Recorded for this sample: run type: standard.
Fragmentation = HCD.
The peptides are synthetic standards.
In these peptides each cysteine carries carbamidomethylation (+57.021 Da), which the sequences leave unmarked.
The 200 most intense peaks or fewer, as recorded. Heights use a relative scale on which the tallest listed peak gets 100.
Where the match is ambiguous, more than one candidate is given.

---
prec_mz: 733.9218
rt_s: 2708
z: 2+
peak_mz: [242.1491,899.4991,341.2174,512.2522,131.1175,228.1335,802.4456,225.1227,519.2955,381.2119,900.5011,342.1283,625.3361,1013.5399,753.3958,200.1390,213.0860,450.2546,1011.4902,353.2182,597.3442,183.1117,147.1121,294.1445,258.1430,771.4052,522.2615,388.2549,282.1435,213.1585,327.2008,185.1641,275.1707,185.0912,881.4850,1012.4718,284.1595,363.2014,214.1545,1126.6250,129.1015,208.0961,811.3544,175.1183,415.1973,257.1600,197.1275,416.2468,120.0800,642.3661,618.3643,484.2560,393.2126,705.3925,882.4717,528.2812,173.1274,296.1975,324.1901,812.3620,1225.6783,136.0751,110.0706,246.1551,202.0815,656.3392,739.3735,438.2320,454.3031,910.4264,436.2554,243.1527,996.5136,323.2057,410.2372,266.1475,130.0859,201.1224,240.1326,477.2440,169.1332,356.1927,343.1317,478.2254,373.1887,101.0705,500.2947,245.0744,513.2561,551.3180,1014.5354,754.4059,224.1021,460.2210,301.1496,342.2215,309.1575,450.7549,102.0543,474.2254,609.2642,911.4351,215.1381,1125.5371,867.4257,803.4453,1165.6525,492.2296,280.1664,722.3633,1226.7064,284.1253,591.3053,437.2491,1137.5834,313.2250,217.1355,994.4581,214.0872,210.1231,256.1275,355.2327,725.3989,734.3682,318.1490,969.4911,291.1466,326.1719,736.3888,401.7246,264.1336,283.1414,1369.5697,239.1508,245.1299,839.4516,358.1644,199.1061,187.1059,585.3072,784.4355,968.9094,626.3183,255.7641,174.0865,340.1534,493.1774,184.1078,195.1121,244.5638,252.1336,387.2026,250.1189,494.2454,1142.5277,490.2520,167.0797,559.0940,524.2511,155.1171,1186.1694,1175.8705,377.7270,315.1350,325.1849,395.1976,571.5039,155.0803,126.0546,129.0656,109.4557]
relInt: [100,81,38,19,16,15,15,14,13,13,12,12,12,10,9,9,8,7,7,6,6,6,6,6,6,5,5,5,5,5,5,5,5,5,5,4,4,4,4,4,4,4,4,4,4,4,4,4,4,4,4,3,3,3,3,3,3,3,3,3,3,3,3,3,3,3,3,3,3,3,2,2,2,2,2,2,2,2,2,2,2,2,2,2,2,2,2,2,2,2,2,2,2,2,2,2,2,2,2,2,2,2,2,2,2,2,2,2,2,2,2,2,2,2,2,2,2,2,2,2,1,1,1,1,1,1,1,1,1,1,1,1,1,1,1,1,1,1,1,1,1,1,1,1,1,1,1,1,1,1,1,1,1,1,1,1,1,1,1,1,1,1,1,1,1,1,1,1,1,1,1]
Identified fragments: 242.1491 b2+, 899.4991 y8+, 341.2174 b3+, 512.2522 PPSVM internal, 228.1335 QV internal, 802.4456 y7+, 225.1227 b2-NH3+, 519.2955 y4+, 381.2119 PPSV internal, 900.5011 y8+ isotope, 625.3361 PPSVML internal, 1013.5399 y9+, 200.1390 QV-CO internal, 450.2546 y8++, 147.1121 y1+, 258.1430 y2-NH3+, 388.2549 y3+, 282.1435 PPS internal, 213.1585 VL internal, 327.2008 VLN internal, 185.1641 VL-CO internal, 275.1707 y2+, 185.0912 PS internal, 881.4850 y8-H2O+, 284.1595 PSV internal, 214.1545 a2+, 1126.6250 y10+, 129.1015 y1-H2O+, 415.1973 PSVM internal, 257.1600 y2-H2O+, 618.3643 y5+, 393.2126 y7-NH3++, 705.3925 y6+, 882.4717 y8-NH3+, 528.2812 PSVML internal, 324.1901 b3-NH3+, 656.3392 PSVMLQ internal, 454.3031 b4+, 243.1527 b2+ isotope, 996.5136 y9-NH3+, 323.2057 b3-H2O+, 266.1475 PSV-H2O internal, 130.0859 y1-NH3+, 373.1887 MLQ internal, 101.0705 Q immonium, 513.2561 PPSVM internal isotope, 551.3180 b5-NH3+, 1014.5354 y9+ isotope, 342.2215 b3+ isotope, 309.1575 NPP internal, 450.7549 y8++ isotope, 803.4453 y7+ isotope, 313.2250 a3+, 217.1355 ML-CO internal, 318.1490 SVM internal, 401.7246 y7++, 264.1336 PPS-H2O internal, 245.1299 ML internal, 187.1059 SV internal, 784.4355 y7-H2O+, 195.1121 PP internal, 167.0797 PS-H2O internal, 325.1849 LNP internal
Best candidate: IQVLNPPSVMLQK, 99%
Molecular formula: C66H115N17O18S; Intensity explained: 65%; Bonds covered: 11 of 12